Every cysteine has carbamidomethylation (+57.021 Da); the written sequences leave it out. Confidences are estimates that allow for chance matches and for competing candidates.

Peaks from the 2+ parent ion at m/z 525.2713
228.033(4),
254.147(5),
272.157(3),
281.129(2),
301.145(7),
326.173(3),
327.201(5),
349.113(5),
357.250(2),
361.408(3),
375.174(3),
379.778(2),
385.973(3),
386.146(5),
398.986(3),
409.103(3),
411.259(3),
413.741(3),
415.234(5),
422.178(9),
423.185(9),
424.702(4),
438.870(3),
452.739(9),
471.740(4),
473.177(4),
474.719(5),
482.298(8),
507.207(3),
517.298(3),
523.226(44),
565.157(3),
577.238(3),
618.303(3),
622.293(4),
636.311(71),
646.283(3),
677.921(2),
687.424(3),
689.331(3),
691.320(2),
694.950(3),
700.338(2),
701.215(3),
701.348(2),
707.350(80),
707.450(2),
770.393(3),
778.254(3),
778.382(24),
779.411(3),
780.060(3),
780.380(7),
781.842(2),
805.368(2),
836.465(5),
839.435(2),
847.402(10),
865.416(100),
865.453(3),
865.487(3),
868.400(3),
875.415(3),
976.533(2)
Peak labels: {"422.178": "y3 +CSR", "523.226": "y4 +T", "636.311": "y5 +L", "707.350": "y6 +A", "778.382": "y7 +A", "865.416": "y8 +S", "272.157": "b3 +ALS", "875.415": "b9", "618.303": "y5-H2O", "689.331": "y6-H2O", "847.402": "y8-H2O", "424.702": "y8-NH3++", "254.147": "b3-H2O", "770.393": "b8-H2O", "349.113": "int(TCS)"}
Top hit: ALSAALTCSR
Estimated probability: 99%
Modifications: only the fixed ones
Chemical formula: C42H76N14O15S
Precursor mass error: -5.2 ppm
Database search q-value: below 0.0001
Species: Bos taurus
Order not shown by the fragments: A1-L2, C8-S9

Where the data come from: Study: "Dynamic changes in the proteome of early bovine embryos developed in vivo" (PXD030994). Sample origin: Bos taurus. Sample conditions: strain: Holstein (donor dams); material: pooled embryos; setting: developed in vivo; time: blastocyst. Peptides were generated by digestion with trypsin. Analysis was carried out on timsTOF Pro.